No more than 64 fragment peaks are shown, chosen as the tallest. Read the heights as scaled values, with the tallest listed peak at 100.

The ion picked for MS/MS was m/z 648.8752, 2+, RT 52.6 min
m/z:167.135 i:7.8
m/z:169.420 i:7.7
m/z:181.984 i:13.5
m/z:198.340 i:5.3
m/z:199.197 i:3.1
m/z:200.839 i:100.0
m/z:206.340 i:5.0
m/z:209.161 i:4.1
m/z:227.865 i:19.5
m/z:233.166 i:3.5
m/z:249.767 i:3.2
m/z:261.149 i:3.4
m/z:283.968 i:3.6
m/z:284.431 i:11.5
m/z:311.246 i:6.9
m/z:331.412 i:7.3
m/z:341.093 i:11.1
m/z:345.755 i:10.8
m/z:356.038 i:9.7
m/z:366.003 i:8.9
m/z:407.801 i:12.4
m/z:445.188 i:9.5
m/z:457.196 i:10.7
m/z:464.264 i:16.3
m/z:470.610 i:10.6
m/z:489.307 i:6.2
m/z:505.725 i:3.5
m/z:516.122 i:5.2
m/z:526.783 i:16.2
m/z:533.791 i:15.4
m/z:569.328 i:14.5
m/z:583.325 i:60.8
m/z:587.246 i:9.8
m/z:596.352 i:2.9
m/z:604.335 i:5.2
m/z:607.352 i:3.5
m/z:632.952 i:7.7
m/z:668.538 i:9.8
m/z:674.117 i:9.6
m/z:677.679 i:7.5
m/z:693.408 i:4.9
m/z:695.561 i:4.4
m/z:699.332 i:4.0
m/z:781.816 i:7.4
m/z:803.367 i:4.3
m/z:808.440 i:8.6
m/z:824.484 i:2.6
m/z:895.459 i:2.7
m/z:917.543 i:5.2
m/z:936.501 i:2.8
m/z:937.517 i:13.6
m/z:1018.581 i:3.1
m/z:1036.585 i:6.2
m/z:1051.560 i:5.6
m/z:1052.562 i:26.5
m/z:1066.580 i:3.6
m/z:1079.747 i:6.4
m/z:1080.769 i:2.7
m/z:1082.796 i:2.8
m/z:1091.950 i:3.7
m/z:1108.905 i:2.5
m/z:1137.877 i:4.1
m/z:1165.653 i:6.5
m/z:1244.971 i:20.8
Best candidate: FLVPHVDPFIL (very strong)
Modified residues: none
Error: +6.2 ppm
Share of listed intensity explained: 25%
Bond coverage: 6 of 10
Observed mass: 1295.736 Da
Cleavage: one end was not made by the enzyme
Order not fixed by the main ion series: F1-L2, P4-V6, P8-F9
Assignments: 489.307 -> y_4; 604.335 -> y_5 +D; 937.517 -> y_8 +PHV; 1036.585 -> y_9 +V; 693.408 -> b_6; 808.440 -> b_7 +D; 1052.562 -> b_9 +PF; 526.783 -> b_9(2+); 1165.653 -> b_10 +I; 583.325 -> b_10(2+); 1018.581 -> y_9-18; 233.166 -> a_2

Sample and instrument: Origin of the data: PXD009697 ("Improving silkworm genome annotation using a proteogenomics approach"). Sample from Bombyx mori. Proteolysis: trypsin. Note that the instrument was LTQ Orbitrap.